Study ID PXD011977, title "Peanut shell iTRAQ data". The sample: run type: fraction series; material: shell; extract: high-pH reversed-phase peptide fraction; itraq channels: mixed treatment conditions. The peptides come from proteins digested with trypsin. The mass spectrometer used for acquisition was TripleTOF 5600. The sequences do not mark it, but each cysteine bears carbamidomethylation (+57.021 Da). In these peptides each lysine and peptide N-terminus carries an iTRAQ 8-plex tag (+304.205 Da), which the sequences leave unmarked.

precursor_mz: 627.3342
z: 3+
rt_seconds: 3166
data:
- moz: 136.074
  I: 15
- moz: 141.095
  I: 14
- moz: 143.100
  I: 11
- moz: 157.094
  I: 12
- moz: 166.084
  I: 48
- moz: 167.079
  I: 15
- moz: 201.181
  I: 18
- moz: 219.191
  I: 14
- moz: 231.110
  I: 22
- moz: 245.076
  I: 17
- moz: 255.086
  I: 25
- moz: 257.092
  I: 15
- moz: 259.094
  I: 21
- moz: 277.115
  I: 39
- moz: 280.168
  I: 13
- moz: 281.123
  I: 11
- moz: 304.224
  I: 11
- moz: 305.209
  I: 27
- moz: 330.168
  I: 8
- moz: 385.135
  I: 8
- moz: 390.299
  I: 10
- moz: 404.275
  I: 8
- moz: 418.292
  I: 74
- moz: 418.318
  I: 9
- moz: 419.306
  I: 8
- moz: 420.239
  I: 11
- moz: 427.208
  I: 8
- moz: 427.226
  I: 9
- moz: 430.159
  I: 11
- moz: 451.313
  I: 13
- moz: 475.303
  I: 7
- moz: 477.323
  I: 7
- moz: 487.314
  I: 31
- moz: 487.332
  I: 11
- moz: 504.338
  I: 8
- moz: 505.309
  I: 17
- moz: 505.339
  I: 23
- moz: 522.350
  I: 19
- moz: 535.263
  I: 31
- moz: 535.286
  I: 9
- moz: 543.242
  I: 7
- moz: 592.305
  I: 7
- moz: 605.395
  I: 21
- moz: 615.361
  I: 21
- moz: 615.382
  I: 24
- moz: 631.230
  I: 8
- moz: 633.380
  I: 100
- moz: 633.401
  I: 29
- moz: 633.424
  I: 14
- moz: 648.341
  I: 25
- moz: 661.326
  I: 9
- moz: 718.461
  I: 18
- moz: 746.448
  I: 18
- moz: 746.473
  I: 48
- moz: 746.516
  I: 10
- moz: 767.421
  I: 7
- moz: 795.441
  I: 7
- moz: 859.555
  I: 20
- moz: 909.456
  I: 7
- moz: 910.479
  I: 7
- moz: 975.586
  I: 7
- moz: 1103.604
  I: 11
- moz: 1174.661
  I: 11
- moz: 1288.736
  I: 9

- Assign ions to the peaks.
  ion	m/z
y1	166.08
y2-H2O	277.12
whole tag	305.21
a1	390.30
b1	418.29
a2	477.32
b2-H2O	487.31
y5	592.31
a3	605.40
b3-H2O	615.38
b3	633.38
b4	746.47
b5	859.56
b7	1103.60
b8	1174.66

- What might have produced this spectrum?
  LSQILN[+0.9840]EANPSIEF
Match confidence: probable, 90%
Not ruled out: nothing close

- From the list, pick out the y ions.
  y1 and y5.